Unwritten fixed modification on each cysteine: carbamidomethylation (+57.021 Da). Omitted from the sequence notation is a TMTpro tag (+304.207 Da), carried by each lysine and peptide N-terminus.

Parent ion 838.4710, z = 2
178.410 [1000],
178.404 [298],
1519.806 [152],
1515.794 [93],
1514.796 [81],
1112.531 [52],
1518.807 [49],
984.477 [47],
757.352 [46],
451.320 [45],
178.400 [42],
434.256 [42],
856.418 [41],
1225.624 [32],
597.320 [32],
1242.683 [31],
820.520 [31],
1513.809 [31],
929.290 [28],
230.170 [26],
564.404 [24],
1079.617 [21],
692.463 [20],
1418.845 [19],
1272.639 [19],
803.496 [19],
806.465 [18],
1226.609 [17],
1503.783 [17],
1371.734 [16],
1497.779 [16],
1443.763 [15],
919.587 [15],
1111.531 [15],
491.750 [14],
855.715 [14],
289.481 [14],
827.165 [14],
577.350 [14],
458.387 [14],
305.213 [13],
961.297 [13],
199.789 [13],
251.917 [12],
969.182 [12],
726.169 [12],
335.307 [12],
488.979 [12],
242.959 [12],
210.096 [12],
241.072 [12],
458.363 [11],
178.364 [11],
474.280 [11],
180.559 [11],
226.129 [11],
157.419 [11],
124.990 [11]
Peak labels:
- b6, 1112.531
- b5, 984.477
- b3, 757.352
- y1, 451.320
- b1, 434.256
- b4, 856.418
- b7, 1225.624
- b2, 597.320
- y7, 1242.683
- y4, 820.520
- y2, 564.404
- y6, 1079.617
- y3, 692.463
- y4-NH3, 803.496
- y5, 919.587
- whole tag, 305.213
Possible identities:
#1 EYCVQQLK	99%
Calculated mass: 1674.9260 Da; Error: +0.8 ppm; Intensity explained: 19%; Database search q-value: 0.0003; Peptide ends: one end was not made by the enzyme; Order not fixed by the main ion series: none

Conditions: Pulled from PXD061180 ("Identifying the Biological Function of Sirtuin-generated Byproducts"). This one is from Homo sapiens. The sample: strain: HCT116; material: cell lysate; extract: soluble fraction after 48-58 °C heat gradient; multiplexed treatments: water control, O-acetyl-ADP-ribose, ADP-ribose, nicotinamide, NAD, AMP (1 mM each). The protease used was trypsin. Fragmentation was carried out by HCD, with Orbitrap Fusion Lumos as the instrument.